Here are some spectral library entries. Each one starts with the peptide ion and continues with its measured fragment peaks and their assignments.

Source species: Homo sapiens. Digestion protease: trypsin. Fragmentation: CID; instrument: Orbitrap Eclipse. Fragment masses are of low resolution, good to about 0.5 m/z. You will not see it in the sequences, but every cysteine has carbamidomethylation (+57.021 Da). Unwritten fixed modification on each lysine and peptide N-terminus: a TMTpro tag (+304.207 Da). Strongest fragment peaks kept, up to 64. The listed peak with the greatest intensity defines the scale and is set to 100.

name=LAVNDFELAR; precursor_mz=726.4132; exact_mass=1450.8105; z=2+
MZ = 359.3 | height = 12 | ann = y3
MZ = 390.3 | height = 8 | ann = a1
MZ = 418.3 | height = 25 | ann = b1
MZ = 451.3 | height = 13
MZ = 489.3 | height = 17 | ann = b2
MZ = 504.1 | height = 10
MZ = 547.4 | height = 6
MZ = 588.4 | height = 17 | ann = b3
MZ = 591.6 | height = 6
MZ = 593.7 | height = 6
MZ = 602.1 | height = 7
MZ = 634.4 | height = 6
MZ = 635.4 | height = 100 | ann = y5
MZ = 636.3 | height = 24 | ann = y5 iso1
MZ = 660.2 | height = 6
MZ = 677.1 | height = 5
MZ = 677.8 | height = 12
MZ = 685.4 | height = 14 | ann = b4-NH3
MZ = 686.5 | height = 8 | ann = b4-NH3 iso1
MZ = 694.4 | height = 7
MZ = 698.3 | height = 6
MZ = 699.5 | height = 25
MZ = 702.5 | height = 9 | ann = b4
MZ = 704.5 | height = 11
MZ = 705.5 | height = 6
MZ = 706.6 | height = 5
MZ = 708.4 | height = 9
MZ = 714.1 | height = 6
MZ = 717.3 | height = 11 | ann = prec-H2O²⁺
MZ = 718.0 | height = 17
MZ = 750.3 | height = 6 | ann = y6
MZ = 766.4 | height = 9
MZ = 767.5 | height = 7
MZ = 792.4 | height = 6
MZ = 800.5 | height = 7 | ann = b5-NH3
MZ = 807.6 | height = 7
MZ = 817.4 | height = 97 | ann = b5
MZ = 818.5 | height = 18 | ann = b5 iso1
MZ = 851.4 | height = 5
MZ = 859.8 | height = 8
MZ = 863.0 | height = 9
MZ = 864.5 | height = 21 | ann = y7
MZ = 963.5 | height = 14 | ann = y8
MZ = 964.6 | height = 10
MZ = 1034.5 | height = 53 | ann = y9
MZ = 1035.6 | height = 17 | ann = y9 iso1
MZ = 1066.5 | height = 7
MZ = 1067.5 | height = 6
MZ = 1093.6 | height = 31 | ann = b7
MZ = 1094.6 | height = 10 | ann = b7 iso1
MZ = 1147.6 | height = 8
MZ = 1206.6 | height = 10 | ann = b8
MZ = 1222.7 | height = 9
MZ = 1277.6 | height = 18 | ann = b9
MZ = 1278.6 | height = 7 | ann = b9 iso1
MZ = 1290.7 | height = 25
MZ = 1291.7 | height = 30
MZ = 1292.7 | height = 30
MZ = 1293.7 | height = 21
MZ = 1294.6 | height = 46
MZ = 1295.6 | height = 42
MZ = 1296.7 | height = 49
MZ = 1297.7 | height = 44
MZ = 1298.7 | height = 9
Estimated probability: 99%

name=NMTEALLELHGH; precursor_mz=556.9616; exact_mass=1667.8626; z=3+
MZ = 213.1 | height = 9 | ann = y2
MZ = 303.2 | height = 4
MZ = 308.5 | height = 6
MZ = 317.2 | height = 24
MZ = 326.2 | height = 5
MZ = 350.2 | height = 17 | ann = y3
MZ = 353.3 | height = 14 | ann = y6²⁺
MZ = 381.8 | height = 55
MZ = 389.2 | height = 3
MZ = 390.7 | height = 25 | ann = b4²⁺
MZ = 409.9 | height = 14 | ann = y7²⁺
MZ = 417.3 | height = 7
MZ = 419.3 | height = 8 | ann = b1
MZ = 426.3 | height = 81 | ann = b5²⁺
MZ = 427.3 | height = 3
MZ = 428.2 | height = 4
MZ = 441.2 | height = 9
MZ = 445.3 | height = 19 | ann = y8²⁺ or y4-H2O
MZ = 451.3 | height = 4
MZ = 463.3 | height = 30 | ann = y4
MZ = 464.3 | height = 6 | ann = y4 iso1
MZ = 473.9 | height = 3 | ann = b6-H2O²⁺
MZ = 482.8 | height = 56 | ann = b6²⁺
MZ = 483.7 | height = 3
MZ = 500.8 | height = 6 | ann = y9-H2O²⁺
MZ = 509.6 | height = 5
MZ = 512.3 | height = 4
MZ = 516.3 | height = 3
MZ = 535.6 | height = 11
MZ = 536.4 | height = 3
MZ = 539.3 | height = 32 | ann = b7²⁺
MZ = 540.3 | height = 15
MZ = 541.7 | height = 17
MZ = 542.6 | height = 3
MZ = 545.1 | height = 5
MZ = 548.1 | height = 7
MZ = 550.3 | height = 11 | ann = b2
MZ = 574.3 | height = 14 | ann = y5-H2O
MZ = 592.3 | height = 65 | ann = y5
MZ = 593.3 | height = 14 | ann = y5 iso1
MZ = 598.4 | height = 3
MZ = 603.9 | height = 14 | ann = b8²⁺
MZ = 633.3 | height = 9 | ann = b3-H2O
MZ = 651.3 | height = 12 | ann = b3
MZ = 669.3 | height = 4
MZ = 705.4 | height = 100 | ann = y6
MZ = 706.4 | height = 24 | ann = y6 iso1
MZ = 715.1 | height = 5
MZ = 729.0 | height = 24 | ann = b10²⁺
MZ = 756.6 | height = 4
MZ = 757.6 | height = 26 | ann = b11²⁺
MZ = 766.5 | height = 9
MZ = 780.4 | height = 33 | ann = b4
MZ = 781.4 | height = 8 | ann = b4 iso1
MZ = 818.4 | height = 28 | ann = y7
MZ = 819.5 | height = 9 | ann = y7 iso1
MZ = 850.4 | height = 5
MZ = 851.4 | height = 81 | ann = b5
MZ = 852.4 | height = 19 | ann = b5 iso1
MZ = 889.5 | height = 16 | ann = y8
MZ = 890.5 | height = 5 | ann = y8 iso1
MZ = 964.4 | height = 31 | ann = b6
MZ = 965.5 | height = 9 | ann = b6 iso1
MZ = 1018.5 | height = 6 | ann = y9
Estimated probability: 99%